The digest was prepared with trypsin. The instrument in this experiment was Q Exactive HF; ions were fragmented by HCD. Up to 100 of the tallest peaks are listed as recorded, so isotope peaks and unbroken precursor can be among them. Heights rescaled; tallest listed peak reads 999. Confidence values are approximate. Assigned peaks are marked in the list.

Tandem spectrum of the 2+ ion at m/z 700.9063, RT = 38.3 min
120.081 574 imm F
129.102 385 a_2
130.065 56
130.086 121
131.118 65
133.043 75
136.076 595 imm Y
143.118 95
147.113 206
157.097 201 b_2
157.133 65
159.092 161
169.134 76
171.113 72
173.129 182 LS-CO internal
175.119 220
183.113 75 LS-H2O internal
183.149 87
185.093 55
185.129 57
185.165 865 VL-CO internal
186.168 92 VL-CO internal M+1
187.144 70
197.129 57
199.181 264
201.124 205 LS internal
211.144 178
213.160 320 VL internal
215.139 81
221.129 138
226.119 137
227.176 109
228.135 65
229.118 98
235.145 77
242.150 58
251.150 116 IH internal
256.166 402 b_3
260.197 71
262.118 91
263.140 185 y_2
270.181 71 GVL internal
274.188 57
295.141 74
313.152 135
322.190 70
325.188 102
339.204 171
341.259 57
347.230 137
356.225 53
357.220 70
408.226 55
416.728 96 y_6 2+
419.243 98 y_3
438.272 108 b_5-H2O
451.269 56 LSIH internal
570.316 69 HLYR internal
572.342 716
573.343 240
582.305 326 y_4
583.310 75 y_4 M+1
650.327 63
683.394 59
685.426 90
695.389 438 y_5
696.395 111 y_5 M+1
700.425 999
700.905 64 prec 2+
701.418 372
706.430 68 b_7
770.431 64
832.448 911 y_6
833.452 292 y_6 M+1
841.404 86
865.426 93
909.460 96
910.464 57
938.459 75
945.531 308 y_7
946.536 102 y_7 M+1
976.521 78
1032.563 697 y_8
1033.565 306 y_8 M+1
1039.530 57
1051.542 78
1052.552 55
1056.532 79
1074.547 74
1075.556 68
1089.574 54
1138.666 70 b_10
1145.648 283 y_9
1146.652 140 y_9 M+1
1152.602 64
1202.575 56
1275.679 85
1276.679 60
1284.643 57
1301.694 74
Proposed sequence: VGVLSIHLYRPF
ID confidence: high
Other contenders: none close
Modified residues: none; Chemical formula: C68H105N17O15; Monoisotopic mass: 1399.7976 Da; Matched intensity: 53%; Bonds covered: 9 of 11; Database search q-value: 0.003; Precursor neutral mass: 1399.798 Da; Peptide ends: one end was not made by the enzyme